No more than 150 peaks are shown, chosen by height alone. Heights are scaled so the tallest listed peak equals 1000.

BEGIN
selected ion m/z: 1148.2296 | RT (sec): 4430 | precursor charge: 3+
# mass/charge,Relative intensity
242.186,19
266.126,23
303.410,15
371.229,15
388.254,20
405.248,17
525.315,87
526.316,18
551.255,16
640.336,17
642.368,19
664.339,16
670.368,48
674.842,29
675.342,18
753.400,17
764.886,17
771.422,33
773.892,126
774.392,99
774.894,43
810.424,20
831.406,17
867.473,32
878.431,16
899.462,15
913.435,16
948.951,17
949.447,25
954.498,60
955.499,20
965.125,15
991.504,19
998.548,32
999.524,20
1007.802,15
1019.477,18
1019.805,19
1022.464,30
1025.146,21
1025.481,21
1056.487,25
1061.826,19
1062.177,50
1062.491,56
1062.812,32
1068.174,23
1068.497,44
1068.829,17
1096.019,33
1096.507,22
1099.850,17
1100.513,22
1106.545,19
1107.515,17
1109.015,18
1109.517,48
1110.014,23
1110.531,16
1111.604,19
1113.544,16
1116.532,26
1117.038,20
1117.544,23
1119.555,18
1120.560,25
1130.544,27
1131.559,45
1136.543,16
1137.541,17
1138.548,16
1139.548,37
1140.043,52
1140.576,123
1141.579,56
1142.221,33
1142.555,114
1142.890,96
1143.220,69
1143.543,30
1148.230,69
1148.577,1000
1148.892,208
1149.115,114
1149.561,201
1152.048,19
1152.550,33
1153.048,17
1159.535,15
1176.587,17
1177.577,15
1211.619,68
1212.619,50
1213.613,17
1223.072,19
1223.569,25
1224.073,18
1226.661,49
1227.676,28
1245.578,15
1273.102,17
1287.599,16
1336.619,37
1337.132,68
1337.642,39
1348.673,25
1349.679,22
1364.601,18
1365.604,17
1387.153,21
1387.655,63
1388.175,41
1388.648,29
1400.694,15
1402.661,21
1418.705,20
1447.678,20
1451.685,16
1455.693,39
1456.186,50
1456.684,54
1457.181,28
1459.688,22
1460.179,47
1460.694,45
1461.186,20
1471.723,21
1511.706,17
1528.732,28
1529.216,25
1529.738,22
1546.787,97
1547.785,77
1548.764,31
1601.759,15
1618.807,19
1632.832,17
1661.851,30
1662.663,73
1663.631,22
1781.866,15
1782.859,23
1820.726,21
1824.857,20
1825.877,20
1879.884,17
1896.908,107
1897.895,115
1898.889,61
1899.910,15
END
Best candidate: LKYQHTGAVLDC(+71.04)AFYDPTHAWSGGLDHQLK
Match confidence: 0.99
Mods: propionamide on C12; Error: +3.1 ppm; Intensity explained: 47%; From protein: Mitotic checkpoint protein BUB3 (BUB3, O43684); Location: 51-80; Species: Homo sapiens; Order taken from the database: G7-A8, P17-T18, G23-L25, Q28-K30
Ion assignments:
b2	242.186
int QH	266.126
y3-NH3	371.229
y3	388.254
b3	405.248
y4	525.315
y4 isotope	526.316
y5	640.336
a5	642.368
b5	670.368
y12^2+	674.842
y12^2+ isotope	675.342
b6-H2O	753.400
y14-H2O^2+	764.886
b6	771.422
y14^2+	773.892
y14^2+ isotope	774.392
y14^2+ 2nd isotope	774.894
b7-H2O	810.424
y15^2+	831.406
y8	867.473
b8	899.462
b16^2+	948.951
b16^2+ isotope	949.447
y9	954.498
y9 isotope	955.499
b9	998.548
y19-NH3^2+	1100.513
b19-H2O^2+	1107.515
y19^2+	1109.015
y29^3+	1110.531
b10	1111.604
b19^2+	1116.532
b19^2+ isotope	1117.038
b19^2+ 2nd isotope	1117.544
y10	1140.576
y10 isotope	1141.579
precursor-H2O^3+	1142.221
precursor-NH3^3+	1142.555
precursor-NH3^3+ isotope	1142.890
precursor-NH3^3+ 2nd isotope	1143.220
precursor^3+	1148.230
b20^2+	1152.048
b20^2+ isotope	1152.550
b20^2+ 2nd isotope	1153.048
y11	1211.619
y11 isotope	1212.619
y11 2nd isotope	1213.613
y21^2+	1223.072
y21^2+ isotope	1223.569
y21^2+ 2nd isotope	1224.073
b11	1226.661
y24^2+	1336.619
b24-NH3^2+	1337.132
b24-NH3^2+ isotope	1337.642
y12	1348.673
y12 isotope	1349.679
y25^2+	1387.153
y25^2+ isotope	1387.655
b12	1400.694
y26^2+	1455.693
y26^2+ isotope	1456.186
y26^2+ 2nd isotope	1456.684
y26^2+ 3rd isotope	1457.181
b26^2+	1459.688
b26^2+ isotope	1460.179
b26^2+ 2nd isotope	1460.694
b26^2+ 3rd isotope	1461.186
b13	1471.723
y14	1546.787
y14 isotope	1547.785
b14-NH3	1601.759
b14	1618.807
b15	1781.866
b15 isotope	1782.859
y16	1824.857
b16	1896.908

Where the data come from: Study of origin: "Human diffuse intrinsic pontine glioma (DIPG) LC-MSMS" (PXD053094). The sample comes from Homo sapiens. Protease: trypsin. MS2 spectra: HCD, acquired on Q Exactive HF.